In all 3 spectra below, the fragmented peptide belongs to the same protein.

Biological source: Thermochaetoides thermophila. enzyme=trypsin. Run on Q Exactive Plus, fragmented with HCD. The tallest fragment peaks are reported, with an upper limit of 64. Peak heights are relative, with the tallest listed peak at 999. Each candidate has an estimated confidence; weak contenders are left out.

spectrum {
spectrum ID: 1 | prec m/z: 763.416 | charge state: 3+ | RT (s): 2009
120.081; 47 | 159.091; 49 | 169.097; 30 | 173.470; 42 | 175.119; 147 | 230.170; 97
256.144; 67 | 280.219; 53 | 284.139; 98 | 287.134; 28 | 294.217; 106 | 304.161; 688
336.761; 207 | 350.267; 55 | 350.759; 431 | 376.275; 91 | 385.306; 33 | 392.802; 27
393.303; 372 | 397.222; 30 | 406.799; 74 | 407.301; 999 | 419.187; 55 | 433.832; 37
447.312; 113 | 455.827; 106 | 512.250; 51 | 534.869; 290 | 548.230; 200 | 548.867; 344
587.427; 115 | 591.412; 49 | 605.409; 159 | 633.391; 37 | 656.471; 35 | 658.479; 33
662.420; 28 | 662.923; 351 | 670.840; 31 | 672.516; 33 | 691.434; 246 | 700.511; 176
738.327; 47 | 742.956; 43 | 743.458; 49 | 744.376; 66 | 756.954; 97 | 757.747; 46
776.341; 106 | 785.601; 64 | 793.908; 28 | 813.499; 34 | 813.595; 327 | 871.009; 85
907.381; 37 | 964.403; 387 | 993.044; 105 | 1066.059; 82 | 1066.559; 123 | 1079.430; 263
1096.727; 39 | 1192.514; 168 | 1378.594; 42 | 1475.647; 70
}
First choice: (+229.16)-K(+229.16)LLPWLDGMLDEDER
Conf.: 99%
Assigned peaks:
159.09: Imm-W
175.12: y1
230.17: cleaved tag
256.14: int PW-CO
284.14: int PW
287.13: y2-NH3
294.22: b1²⁺
304.16: y2
350.76: b2²⁺
397.22: int LPW
407.30: b3²⁺
419.19: y3
447.31: b4-NH3²⁺
455.83: b4²⁺
512.25: int PWLD
548.23: y4
548.87: b5²⁺
587.43: b1
605.41: b6²⁺
662.92: b7²⁺
672.52: a2
691.43: b8²⁺
700.51: b2
738.33: y12²⁺
756.95: b9²⁺
757.75: parent-NH3³⁺
776.34: y6
785.60: a3
813.50: b10²⁺
813.60: b3
871.01: b11²⁺
907.38: y7
964.40: y8
993.04: b13²⁺
1079.43: y9
1096.73: b5
1192.51: y10
1378.59: y11
1475.65: y12

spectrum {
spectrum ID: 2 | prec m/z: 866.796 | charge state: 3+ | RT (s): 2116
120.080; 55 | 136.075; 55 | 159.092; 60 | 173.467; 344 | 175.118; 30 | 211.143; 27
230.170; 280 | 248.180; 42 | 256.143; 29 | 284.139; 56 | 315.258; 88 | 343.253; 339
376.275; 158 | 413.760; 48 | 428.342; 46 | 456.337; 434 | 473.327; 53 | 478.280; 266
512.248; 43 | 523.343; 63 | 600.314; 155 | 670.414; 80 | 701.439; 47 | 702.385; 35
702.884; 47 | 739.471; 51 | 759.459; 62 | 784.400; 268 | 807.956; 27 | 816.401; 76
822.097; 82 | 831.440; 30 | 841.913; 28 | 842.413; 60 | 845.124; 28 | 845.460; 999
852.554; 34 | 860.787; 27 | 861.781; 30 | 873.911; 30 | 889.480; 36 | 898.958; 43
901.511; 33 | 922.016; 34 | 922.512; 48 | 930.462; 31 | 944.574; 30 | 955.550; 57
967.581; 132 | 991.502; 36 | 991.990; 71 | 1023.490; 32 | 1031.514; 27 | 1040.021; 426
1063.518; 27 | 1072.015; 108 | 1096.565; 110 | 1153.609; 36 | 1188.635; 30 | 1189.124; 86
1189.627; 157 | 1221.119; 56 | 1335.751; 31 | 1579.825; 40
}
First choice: (+229.16)-LLPWLDGM(+15.99)LDEDERFFK(+229.16)
Conf.: 99%
Assigned peaks:
120.08: Imm-F
159.09: Imm-W
230.17: cleaved tag
315.26: a1
343.25: b1
376.28: y1
413.76: y4²⁺
428.34: a2
456.34: b2
478.28: y5²⁺
512.25: int PWLD
523.34: y2
600.31: y7²⁺
670.41: y3
739.47: b4
784.40: y11-CH4SO²⁺
816.40: y11²⁺
841.91: y12-CH4SO²⁺
845.46: parent-CH4SO³⁺
852.55: b5
860.79: parent-H2O³⁺
873.91: y12²⁺
930.46: y13²⁺
955.55: y5
967.58: b6
1023.49: y14²⁺
1040.02: y15-CH4SO²⁺
1063.52: y15-NH3²⁺
1072.02: y15²⁺
1335.75: b10-CH4SO
1579.83: b12-CH4SO

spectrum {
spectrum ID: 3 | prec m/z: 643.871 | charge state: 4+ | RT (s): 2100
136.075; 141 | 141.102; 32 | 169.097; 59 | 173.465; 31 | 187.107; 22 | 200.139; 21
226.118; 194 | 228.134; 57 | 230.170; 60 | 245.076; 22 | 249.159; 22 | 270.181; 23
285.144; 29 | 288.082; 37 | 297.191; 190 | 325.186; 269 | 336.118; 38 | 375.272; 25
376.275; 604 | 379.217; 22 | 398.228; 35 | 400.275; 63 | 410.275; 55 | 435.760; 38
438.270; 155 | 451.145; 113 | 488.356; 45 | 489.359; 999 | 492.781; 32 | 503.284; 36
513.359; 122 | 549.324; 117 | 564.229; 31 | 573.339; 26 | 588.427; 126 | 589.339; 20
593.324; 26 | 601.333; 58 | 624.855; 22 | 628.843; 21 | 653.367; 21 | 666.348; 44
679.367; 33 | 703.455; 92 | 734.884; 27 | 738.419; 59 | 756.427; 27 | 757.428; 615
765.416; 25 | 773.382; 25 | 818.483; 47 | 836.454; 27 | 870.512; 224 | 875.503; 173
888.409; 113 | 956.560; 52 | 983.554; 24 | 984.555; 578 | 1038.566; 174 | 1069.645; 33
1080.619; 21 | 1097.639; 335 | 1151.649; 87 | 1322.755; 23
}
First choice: (+229.16)-GILEDLNLPAGVIYGDDVLK(+229.16)
Conf.: 99%
Assigned peaks:
136.08: Imm-Y
141.10: int PA-CO
169.10: int PA
200.14: int LN-CO
226.12: int PAG
228.13: int LN
230.17: cleaved tag
245.08: int ED
270.18: int GVI
288.08: int GDD
325.19: int NLP
336.12: int YGD
376.28: y1
400.28: b2
438.27: int LNLP
451.15: int YGDD
489.36: y2
513.36: b3
588.43: y3
601.33: int PAGVIY
703.46: y4
738.42: y12²⁺
757.43: b5
818.48: y5
870.51: b6
875.50: y6
956.56: a7
984.56: b7
1038.57: y7
1069.65: a8
1080.62: b8-NH3
1097.64: b8
1151.65: y8
1322.76: b11

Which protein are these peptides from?
Fructose-bisphosphate aldolase (CTHT_0050360, G0SD09, Chaetomium thermophilum).

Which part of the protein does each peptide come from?
GILEDLNLPAGVIYGDDVLK (2-21), KLLPWLDGMLDEDER (117-131), LLPWLDGMLDEDERFFK (118-134).

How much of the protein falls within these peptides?
Covered residues: 38/337 (11%).